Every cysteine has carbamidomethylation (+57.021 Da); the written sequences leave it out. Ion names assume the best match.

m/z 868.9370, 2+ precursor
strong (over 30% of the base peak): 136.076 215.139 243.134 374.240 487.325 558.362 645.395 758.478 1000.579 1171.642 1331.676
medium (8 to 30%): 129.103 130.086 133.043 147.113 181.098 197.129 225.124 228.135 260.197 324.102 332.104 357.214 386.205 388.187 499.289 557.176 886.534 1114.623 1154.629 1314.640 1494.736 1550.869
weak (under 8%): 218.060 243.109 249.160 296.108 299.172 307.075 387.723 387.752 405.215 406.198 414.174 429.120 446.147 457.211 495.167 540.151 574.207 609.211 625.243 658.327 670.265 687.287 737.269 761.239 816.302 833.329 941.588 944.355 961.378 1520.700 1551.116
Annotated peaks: y1 147.113 | y2 260.197 | y3 374.240 | y4 487.325 | y5 558.362 | y6 645.395 | y7 758.478 | y8 886.534 | y9 1000.579 | y10 1114.623 | y11 1171.642 | y12 1331.676 | y13 1494.736 | b2 243.134 | b3 406.198 | y1-H2O 129.103 | y1-NH3 130.086 | y3-NH3 357.214 | y12-NH3 1314.640 | b2-H2O 225.124 | b3-H2O 388.187 | b7-H2O 833.329 | b8-H2O 961.378 | a2 215.139 | internal CG 218.060 | internal LN 228.135 | internal NQ 243.109 | internal YC-CO 296.108 | internal ALN 299.172 | internal YC 324.102 | internal CGN 332.104 | internal SALN 386.205 | internal GNNQ 414.174 | internal CGNN 446.147 | internal YCGN 495.167 | C(cam) immonium 133.043 | Y immonium 136.076
Leading candidate: ELYCGNNQISALNLK
ID confidence: 99%
Molecular formula: C74H121N21O25S
Theoretical neutral mass: 1735.8563 Da
Precursor mass error: +1.8 ppm
Matched intensity: 83%
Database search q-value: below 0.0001
Order not fixed by the main ion series: E1-L2

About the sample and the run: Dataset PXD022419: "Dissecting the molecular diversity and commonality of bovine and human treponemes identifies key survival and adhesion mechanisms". Sample conditions: organism: Treponema phagedenis; material: cell pellet. Proteolysis: trypsin. Mass spectrometer: Q Exactive.